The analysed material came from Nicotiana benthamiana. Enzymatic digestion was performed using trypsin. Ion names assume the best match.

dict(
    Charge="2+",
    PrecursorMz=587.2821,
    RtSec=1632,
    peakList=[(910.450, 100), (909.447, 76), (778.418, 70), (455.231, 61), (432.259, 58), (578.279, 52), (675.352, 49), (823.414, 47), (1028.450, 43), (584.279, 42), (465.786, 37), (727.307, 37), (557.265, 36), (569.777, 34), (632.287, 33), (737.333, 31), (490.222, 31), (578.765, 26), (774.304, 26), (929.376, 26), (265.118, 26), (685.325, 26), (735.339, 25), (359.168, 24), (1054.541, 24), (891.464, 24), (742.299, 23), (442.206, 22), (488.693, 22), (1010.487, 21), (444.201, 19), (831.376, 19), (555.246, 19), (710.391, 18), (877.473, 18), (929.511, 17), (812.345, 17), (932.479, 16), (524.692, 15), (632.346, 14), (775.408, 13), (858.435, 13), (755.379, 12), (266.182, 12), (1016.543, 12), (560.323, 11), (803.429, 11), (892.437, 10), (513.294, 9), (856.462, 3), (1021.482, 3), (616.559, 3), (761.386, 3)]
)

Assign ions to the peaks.
432.259 -> y3 +WVK, 560.323 -> y4 +Q, 675.352 -> y5 +D, 909.447 -> y7 +SF, 455.231 -> y7++, 1010.487 -> y8 +T, 265.118 -> b2 +YT, 742.299 -> b6, 892.437 -> y7-NH3, 578.279 -> precursor-H2O++, 578.765 -> precursor-NH3++

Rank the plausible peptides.
YTSFDQWVK
Match probability: 99%